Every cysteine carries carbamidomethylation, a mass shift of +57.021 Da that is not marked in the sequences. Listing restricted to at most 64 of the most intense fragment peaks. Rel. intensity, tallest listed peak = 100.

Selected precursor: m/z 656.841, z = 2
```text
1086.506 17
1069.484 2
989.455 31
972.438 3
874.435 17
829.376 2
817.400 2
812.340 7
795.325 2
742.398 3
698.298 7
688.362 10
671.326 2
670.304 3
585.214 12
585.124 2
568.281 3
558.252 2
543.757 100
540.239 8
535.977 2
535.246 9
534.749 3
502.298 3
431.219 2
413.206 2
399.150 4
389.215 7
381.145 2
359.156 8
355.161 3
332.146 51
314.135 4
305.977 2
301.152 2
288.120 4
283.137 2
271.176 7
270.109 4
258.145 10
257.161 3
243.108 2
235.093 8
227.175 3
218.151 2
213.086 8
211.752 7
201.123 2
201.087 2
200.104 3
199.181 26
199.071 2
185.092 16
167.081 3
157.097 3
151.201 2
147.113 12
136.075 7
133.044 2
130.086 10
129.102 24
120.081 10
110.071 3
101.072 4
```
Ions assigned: Q immonium (101.072), y1-18 (129.102), y1-17 (130.086), y1 (147.113), int PD-28 (185.092), a2 (199.181), int PD (213.086), b2 (227.175), int NQ (243.108), y2-18 (257.161), y2-17 (258.145), int PDG (270.109), y3 (389.215), int PDGE (399.150), y4 (502.298), y10-18^2+ (534.749), y10-17^2+ (535.246), y10^2+ (543.757), int PDGEGE (585.214), y6 (688.362), y7 (817.400), y8 (874.435), y9 (989.455), y10-17 (1069.484), y10 (1086.506)
Best match: IIPDGEGEINQK - 0.99
Theoretical neutral mass: 1311.6670 Da | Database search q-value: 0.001 | From protein: 6-phospho-beta-glucosidase (CD630_08180, Q18A15) | Residues: 82-93 | Organism: Clostridioides difficile

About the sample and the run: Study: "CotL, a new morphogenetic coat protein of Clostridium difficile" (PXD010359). Source species: Clostridioides difficile 630. Sample conditions: strain: 630; material: spores; extract: total spore proteins, urea 8 M. The protein sample was treated with trypsin for digestion. Run on Q Exactive HF, fragmented with HCD.